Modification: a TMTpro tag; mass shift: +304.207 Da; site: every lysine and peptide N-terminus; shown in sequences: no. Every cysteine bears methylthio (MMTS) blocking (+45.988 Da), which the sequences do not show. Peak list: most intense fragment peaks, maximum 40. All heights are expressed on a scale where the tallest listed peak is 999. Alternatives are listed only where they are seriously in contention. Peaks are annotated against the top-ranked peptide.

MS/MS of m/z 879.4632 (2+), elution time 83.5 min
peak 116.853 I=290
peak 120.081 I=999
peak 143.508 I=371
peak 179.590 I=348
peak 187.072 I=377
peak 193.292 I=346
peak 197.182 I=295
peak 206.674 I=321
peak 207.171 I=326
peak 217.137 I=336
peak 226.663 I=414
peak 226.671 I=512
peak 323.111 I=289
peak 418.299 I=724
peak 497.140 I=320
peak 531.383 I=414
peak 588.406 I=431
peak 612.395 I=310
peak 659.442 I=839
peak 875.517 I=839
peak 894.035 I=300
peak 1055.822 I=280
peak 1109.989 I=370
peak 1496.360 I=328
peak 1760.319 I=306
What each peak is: 418.299: b1 +I, 531.383: b2 +I, 588.406: b3 +G, 659.442: b4 +A, 875.517: b6 +TD, 120.081: imm(F)
Proposed peptides:
1. IIGATDSSGELMFL (moderate, 75%)
Measured neutral mass: 1756.912 Da

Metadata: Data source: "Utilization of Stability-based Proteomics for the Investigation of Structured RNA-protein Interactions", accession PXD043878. Source species: Homo sapiens. The enzyme used for digestion was trypsin. These are HCD spectra acquired on Orbitrap Exploris 480.